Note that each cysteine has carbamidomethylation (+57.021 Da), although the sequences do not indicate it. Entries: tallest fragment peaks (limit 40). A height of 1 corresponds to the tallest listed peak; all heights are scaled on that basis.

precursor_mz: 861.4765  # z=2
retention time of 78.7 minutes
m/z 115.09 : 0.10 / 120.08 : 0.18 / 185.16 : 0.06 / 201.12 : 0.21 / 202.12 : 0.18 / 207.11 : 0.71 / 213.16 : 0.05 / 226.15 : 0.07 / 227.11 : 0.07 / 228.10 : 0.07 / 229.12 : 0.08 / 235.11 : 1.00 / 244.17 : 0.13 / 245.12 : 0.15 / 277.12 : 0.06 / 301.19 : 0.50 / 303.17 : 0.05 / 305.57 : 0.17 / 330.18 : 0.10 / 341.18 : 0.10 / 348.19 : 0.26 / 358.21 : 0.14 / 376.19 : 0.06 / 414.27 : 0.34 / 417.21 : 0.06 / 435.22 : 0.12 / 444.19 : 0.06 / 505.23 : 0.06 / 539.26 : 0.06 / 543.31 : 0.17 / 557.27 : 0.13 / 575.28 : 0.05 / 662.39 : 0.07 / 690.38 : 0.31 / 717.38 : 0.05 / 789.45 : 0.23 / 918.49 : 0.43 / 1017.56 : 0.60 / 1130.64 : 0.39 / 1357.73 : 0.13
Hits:
* SFISR(+0.98)IVEVFEIGPK: very likely
Mods: citrullination on R5
Theoretical neutral mass: 1720.9400 Da
Intensity explained: 87%
Bonds covered: 12 of 14
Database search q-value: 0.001
Source protein: Collagen alpha-1(XII) chain (Col12a1, Q60847)
Position in protein: 1220-1234
Protein's organism: Mus musculus
Neutral mass: 1720.938 Da
Fragment matches:
  244.17 y2
  301.19 y3
  414.27 y4
  543.31 y5
  690.38 y6
  789.45 y7
  918.49 y8
  1017.56 y9
  1130.64 y10
  235.11 b2
  348.19 b3
  435.22 b4
  226.15 y2-H2O
  1357.73 y12-NH3
  330.18 b3-H2O
  417.21 b4-H2O
  575.28 b5-NH3
  207.11 a2
  185.16 internal-IV-CO
  201.12 internal-IS
  213.16 internal-IV
  227.11 internal-SR(+0.98)-H2O
  229.12 internal-VE
  245.12 internal-SR(+0.98)
  277.12 internal-FE
  358.21 internal-ISR(+0.98)
  376.19 internal-EVF
  505.23 internal-EVFE
  120.08 imm. F

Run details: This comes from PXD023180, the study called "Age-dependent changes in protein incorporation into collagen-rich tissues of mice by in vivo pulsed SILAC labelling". Taxonomy: Mus musculus. Sample details: treatment: pulsed SILAC heavy lysine diet. Digestion was done with trypsin. Fragmentation = HCD.